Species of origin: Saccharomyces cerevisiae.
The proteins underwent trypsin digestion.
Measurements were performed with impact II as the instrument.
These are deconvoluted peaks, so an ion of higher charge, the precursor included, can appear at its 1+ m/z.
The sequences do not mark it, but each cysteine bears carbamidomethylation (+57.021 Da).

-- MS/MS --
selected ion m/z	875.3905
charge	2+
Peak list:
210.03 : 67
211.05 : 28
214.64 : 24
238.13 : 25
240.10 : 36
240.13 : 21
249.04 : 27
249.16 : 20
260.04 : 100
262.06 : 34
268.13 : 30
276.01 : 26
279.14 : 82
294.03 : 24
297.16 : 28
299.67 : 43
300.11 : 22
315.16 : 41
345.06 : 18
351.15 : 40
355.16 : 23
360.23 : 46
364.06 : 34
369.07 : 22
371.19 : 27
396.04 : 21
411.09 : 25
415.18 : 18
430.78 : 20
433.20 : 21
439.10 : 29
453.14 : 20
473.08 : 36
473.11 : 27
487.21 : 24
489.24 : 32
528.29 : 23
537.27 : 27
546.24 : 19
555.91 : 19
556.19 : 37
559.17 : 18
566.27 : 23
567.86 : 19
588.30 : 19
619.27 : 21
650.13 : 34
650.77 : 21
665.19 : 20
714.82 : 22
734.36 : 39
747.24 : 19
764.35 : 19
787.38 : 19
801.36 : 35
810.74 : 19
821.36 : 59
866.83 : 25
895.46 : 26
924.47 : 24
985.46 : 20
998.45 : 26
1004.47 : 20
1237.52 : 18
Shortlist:
#1 (pyro)-QQVSSESSLSTSNPCR (fairly confident)
Modifications: cyclisation to pyroglutamate on the N-terminus
Elemental formula: C68H112N22O30S
Calculated mass: 1748.7635 Da
Measured neutral mass: 1748.766 Da
Order not shown by the fragments: Q1-Q2, V3-S5, E6-L9, S10-S12, N13-R16
Labelled peaks: 546.24: y4, 821.36: y7, 1237.52: y11, 619.27: y11^2, 240.10: b2, 415.18: y3-17, 998.45: b10-18